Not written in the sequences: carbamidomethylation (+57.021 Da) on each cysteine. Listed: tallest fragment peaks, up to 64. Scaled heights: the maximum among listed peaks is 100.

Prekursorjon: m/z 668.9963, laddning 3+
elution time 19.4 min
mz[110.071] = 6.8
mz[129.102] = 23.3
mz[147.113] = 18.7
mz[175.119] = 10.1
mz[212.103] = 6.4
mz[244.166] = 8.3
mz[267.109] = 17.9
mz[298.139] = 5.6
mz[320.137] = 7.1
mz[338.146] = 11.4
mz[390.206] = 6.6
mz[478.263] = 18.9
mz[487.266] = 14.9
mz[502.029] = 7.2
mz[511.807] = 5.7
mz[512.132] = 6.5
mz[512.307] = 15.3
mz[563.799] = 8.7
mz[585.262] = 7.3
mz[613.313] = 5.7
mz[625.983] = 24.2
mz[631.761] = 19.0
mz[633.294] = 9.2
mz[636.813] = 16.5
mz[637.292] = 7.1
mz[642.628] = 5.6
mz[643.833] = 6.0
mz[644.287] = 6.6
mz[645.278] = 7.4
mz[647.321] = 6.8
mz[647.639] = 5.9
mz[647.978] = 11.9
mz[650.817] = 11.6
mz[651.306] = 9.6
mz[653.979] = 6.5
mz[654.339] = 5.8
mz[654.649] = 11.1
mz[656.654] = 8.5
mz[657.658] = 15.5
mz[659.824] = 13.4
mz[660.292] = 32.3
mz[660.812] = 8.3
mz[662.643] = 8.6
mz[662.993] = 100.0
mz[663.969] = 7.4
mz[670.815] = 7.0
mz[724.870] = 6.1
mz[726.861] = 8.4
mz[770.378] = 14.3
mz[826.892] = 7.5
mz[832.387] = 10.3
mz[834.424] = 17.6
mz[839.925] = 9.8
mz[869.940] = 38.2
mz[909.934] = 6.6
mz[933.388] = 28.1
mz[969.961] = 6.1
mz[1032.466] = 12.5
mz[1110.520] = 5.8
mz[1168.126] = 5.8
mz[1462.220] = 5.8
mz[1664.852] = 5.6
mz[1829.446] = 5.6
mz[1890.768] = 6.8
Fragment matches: 175.119 -> y1 +R | 933.388 -> y7 | 1032.466 -> y8 +V | 585.262 -> y9 2+ +H | 726.861 -> y12 2+ +LGL | 770.378 -> y13 2+ +S | 834.424 -> y14 2+ +K | 869.940 -> y15 2+ +A | 625.983 -> y16 3+ +H | 267.109 -> b2 +EH | 338.146 -> b3 +A | 487.266 -> b9 2+ | 633.294 -> y10-NH3 2+ | 320.137 -> b3-H2O | 478.263 -> b9-H2O 2+ | 662.993 -> precursor-H2O 3+ | 110.071 -> imm(H)
ID: EHAKSLGLHVNEEEQER (confident, 99%)
Mods: none
Elemental formula: C83H133N27O31
Monoisotopic mass: 2003.9661 Da
Precursor mass error: +0.5 ppm
Intensity explained: 44%

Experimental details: Fragmented by HCD. No biological sample was used; the peptides were synthesised.